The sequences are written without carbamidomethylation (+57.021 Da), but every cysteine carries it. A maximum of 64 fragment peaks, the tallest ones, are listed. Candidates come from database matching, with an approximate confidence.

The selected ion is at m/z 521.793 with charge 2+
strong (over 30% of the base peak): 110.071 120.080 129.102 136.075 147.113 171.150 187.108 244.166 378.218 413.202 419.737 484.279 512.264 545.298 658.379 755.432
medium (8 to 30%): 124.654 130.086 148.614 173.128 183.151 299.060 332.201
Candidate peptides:
* VSTPLSDVPK	firm
Calculated mass: 1041.5706 Da; Share of listed intensity explained: 62%; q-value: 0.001; Order not shown by the fragments: V1-S2, S6-V8
Annotated peaks: y_1 = 147.11, y_2 = 244.17, y_5 = 545.30, y_6 = 658.38, y_7 = 755.43, y_7++ = 378.22, b_2 = 187.11, y_1-H2O = 129.10, y_1-NH3 = 130.09, y_8-H2O++ = 419.74, PLSD internal = 413.20

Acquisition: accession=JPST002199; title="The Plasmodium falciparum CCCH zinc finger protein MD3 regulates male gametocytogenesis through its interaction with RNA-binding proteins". BioID proximity labelling in gametocytes, streptavidin enrichment of biotinylated proteins, then LC-MS/MS proteomics. Experimental condition: organism: Plasmodium falciparum. Proteolysis: trypsin. The data were collected using HCD fragmentation.